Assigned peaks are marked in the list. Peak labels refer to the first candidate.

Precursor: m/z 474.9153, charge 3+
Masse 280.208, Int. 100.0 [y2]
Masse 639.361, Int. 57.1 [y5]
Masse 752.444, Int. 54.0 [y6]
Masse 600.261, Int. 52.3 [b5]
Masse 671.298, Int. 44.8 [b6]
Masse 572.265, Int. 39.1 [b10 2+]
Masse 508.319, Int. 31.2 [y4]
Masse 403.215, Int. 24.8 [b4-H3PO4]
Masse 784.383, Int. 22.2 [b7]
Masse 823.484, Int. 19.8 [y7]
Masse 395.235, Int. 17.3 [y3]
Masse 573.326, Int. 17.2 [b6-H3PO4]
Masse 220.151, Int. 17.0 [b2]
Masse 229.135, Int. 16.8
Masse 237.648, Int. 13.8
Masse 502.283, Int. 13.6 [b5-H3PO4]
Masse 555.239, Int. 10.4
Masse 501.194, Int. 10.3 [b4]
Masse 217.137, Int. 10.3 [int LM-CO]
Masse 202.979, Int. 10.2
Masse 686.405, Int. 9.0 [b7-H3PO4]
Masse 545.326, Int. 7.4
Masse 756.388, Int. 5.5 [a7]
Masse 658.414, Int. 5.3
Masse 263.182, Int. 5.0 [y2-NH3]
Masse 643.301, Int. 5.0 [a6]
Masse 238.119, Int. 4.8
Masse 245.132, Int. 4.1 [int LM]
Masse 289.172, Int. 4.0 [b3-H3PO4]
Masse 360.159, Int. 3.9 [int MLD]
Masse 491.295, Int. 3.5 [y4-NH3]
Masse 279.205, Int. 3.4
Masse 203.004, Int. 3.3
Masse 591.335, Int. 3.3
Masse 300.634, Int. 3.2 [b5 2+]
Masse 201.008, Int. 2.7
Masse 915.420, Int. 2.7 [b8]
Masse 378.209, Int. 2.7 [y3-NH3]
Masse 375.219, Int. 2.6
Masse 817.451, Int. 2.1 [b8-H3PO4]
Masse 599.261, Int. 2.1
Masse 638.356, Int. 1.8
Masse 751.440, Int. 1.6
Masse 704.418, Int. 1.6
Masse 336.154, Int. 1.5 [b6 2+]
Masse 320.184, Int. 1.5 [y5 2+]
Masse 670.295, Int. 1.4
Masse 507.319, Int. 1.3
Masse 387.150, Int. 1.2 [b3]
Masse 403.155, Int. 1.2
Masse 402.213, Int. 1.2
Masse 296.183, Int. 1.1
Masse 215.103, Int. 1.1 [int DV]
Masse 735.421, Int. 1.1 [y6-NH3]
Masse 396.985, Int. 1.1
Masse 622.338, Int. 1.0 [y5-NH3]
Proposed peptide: R[Label:13C(6)]GS[Phospho]NVALMLDVR[Label:13C(6)]
How sure: 99%
Modifications: a heavy SILAC label on R1, phosphorylation on S3 and a heavy SILAC label on R12
Calculated mass: 1421.7253 Da
Matched intensity: 86%
From protein: Tyrosine-protein phosphatase non-receptor type 7 (PTPN7, P35236)
Protein's organism: Homo sapiens

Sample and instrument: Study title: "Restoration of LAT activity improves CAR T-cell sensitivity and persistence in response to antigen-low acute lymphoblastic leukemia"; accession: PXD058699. The sample was sourced from Homo sapiens. Protein cleavage by trypsin. The instrument was Q Exactive HF-X. Fragment m/z values are singly charged equivalents where a charge could be assigned, and as recorded otherwise.